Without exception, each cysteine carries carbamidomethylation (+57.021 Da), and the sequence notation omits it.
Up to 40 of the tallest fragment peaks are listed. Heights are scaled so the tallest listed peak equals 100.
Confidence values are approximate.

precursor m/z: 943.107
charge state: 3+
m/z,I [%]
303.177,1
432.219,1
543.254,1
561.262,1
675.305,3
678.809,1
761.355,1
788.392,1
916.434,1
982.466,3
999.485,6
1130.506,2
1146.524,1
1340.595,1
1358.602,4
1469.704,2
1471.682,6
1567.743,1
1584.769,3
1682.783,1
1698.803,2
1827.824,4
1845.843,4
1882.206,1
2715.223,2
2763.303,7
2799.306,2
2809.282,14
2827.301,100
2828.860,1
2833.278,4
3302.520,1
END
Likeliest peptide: FNKDQQSAFYEILN[-17.0265]M[+15.9949]PNLNEEQR
Assignment confidence: 65%
Could also be: FNKDQQSAFYEILNM[+15.9949]PN[-17.0265]LNEEQR (10%)
The fragments leave the site open.
Fragment assignments under the best match: 2827.301 [prec], 1471.682 [b12], 999.485 [y8], 1358.602 [b11], 982.466 [y8-NH3], 675.305 [y5], 1584.769 [b13], 1469.704 [y12], 788.392 [y6], 678.809 [y11++], 1146.524 [y9], 303.177 [y2], 561.262 [y4], 432.219 [y3], 1567.743 [b13-NH3], 761.355 [b6], 543.254 [y4-H2O]

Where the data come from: Organism of origin: Homo sapiens. The protease used was trypsin. Data were collected on Q Exactive. Fragment m/z values are singly charged equivalents where a charge could be assigned, and as recorded otherwise.